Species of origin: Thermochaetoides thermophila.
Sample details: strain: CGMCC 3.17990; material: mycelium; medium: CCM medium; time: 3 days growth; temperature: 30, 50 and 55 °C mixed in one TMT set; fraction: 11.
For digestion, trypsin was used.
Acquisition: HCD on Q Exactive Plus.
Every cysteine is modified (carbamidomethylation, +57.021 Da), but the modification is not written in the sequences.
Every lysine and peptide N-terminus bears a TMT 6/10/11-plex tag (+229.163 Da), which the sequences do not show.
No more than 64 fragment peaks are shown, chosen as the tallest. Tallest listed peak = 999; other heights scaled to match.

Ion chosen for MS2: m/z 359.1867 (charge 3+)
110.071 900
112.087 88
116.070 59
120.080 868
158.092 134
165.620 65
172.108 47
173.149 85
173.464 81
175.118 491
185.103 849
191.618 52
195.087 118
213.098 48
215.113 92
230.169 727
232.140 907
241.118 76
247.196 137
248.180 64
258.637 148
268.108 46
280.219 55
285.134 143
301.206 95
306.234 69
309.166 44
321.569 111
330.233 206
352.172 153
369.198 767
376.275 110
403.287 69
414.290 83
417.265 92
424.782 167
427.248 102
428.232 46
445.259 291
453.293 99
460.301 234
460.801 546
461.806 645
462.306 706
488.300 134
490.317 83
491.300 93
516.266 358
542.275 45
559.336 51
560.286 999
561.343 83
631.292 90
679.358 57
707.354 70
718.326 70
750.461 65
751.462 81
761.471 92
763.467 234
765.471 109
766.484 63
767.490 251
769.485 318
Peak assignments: 175.12 y1+ +R, 232.14 y2+ +G, 369.20 y3+ +H, 185.10 y3++, 516.27 y4+ +F, 258.64 y4++, 631.29 y5+ +N(deam), 718.33 y6+ +S, 445.26 b2+ +QS, 560.29 b3+ +N(deam), 707.35 b4+ +F, 158.09 y1-NH3+, 215.11 y2-NH3+, 352.17 y3-NH3+, 427.25 b2-H2O+, 428.23 b2-NH3+, 542.28 b3-H2O+, 330.23 a1+, 417.27 a2+, 679.36 a4+, 195.09 int(HG), 285.13 int(FH), 110.07 H immonium, 112.09 R-NH3 immonium, 120.08 F immonium, 230.17 cleaved tag
Putative IDs:
1) QSN(deam)FHGR [99%]
Chemical formula: C43[13C]4H71N14[15N]O14
Mass error: -2.5 ppm
Matched intensity: 62%
Backbone bonds with an ion: 6 of 6
Species: Chaetomium thermophilum
Observed mass: 1074.538 Da
Order not shown by the fragments: none